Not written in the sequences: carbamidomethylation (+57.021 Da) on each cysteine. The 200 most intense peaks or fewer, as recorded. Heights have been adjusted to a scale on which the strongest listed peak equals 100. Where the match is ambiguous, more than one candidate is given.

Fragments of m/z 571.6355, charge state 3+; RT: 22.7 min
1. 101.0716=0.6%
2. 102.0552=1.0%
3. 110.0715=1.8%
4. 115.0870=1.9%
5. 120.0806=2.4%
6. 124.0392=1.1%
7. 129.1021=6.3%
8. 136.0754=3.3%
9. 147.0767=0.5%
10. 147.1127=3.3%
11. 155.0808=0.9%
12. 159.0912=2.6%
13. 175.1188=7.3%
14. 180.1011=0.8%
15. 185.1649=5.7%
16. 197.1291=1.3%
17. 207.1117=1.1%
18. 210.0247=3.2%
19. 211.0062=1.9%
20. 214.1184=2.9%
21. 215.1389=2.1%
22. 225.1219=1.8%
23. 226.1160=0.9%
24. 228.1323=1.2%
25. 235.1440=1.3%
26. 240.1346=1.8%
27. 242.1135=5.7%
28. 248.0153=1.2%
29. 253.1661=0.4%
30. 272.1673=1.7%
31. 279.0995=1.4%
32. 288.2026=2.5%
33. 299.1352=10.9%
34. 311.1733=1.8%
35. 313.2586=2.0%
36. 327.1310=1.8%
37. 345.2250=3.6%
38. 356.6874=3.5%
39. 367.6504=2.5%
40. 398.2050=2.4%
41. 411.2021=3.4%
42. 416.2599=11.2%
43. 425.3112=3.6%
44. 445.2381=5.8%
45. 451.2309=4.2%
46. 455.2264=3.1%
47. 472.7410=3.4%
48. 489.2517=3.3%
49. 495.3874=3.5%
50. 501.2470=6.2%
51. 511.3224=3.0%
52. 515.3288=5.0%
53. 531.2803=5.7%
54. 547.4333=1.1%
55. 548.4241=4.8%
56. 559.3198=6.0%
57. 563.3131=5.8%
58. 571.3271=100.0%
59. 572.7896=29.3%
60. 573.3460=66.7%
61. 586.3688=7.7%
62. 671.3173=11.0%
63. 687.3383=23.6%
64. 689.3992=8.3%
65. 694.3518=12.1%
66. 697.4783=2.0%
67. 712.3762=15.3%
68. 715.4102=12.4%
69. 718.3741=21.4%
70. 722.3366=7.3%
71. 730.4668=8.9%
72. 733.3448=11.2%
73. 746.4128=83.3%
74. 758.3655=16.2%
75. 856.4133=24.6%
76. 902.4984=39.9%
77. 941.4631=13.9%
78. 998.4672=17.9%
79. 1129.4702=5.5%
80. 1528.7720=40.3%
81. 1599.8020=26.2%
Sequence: LAEEREGAAAEAVAGLR
Assignment confidence: 0.99
Mods: none; Molecular formula: C71H121N23O26; Monoisotopic mass: 1711.8853 Da; Precursor mass error: -0.4 ppm; Bond coverage: 10 of 16; From protein: AIG1-type G domain-containing protein (CHLRE_17g734300v5, A0A2K3CR90); Species: Chlamydomonas reinhardtii; Precursor neutral mass: 1711.885 Da
Assignments: 175.1188 is y1 | 288.2026 is y2 | 345.2250 is y3 | 416.2599 is y4 | 515.3288 is y5 | 586.3688 is y6 | 715.4102 is y7 | 1528.7720 is y15 | 1599.8020 is y16 | 856.4133 is b8 | 455.2264 is b9-H2O^2 | 214.1184 is int AAA | 228.1323 is int VAG | 102.0552 is E immonium

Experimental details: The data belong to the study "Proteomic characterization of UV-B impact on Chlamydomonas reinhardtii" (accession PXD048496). The sample originates from Chlamydomonas reinhardtii. The sample: material: cells, membrane-enriched pellet; treatment: UV-B; time: 16 h; medium: High Salt Medium. Proteins were subjected to digestion with trypsin. The instrument used was Q Exactive HF.